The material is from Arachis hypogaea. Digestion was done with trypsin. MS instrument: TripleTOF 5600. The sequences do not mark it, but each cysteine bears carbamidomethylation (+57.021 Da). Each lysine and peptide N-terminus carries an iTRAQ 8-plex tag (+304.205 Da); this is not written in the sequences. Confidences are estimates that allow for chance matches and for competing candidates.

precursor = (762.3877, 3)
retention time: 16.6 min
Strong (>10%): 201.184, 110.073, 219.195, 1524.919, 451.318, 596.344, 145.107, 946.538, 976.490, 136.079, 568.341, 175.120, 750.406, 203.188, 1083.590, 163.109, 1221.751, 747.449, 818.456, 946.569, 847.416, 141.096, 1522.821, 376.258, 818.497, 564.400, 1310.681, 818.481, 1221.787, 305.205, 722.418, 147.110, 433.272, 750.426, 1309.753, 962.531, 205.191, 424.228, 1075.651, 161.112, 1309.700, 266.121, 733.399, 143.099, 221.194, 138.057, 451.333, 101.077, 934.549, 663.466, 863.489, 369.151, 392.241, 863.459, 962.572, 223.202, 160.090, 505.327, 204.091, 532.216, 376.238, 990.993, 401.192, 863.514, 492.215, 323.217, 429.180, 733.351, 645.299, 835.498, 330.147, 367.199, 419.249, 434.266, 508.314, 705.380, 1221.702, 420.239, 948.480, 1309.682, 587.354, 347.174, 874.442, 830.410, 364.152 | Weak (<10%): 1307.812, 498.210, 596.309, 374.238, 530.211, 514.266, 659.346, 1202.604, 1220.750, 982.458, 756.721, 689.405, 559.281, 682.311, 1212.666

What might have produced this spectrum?
AGYHNEPEHQAFAQLLR [secure, 99%]

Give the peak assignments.
ion	m/z
y1	175.120
y6	747.449
y7	818.481
y8	946.538
y9	1083.590
y10	1212.666
y11	1309.700
b2	433.272
b3	596.344
b4	733.399
b4++	367.199
b5++	424.228
b6	976.490
b5-NH3	830.410
b15-NH3++	990.993
a3	568.341
a6	948.480
parent-NH3+++	756.721
int QAF	347.174
imm(H)	110.073
imm(Y)	136.079

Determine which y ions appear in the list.
y1, y6, y7, y8, y9, y10 and y11.

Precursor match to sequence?
By calculation the m/z is 762.3958, which means an error of -10.6 ppm.

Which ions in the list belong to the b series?
b2, b3, b4, b5 and b6.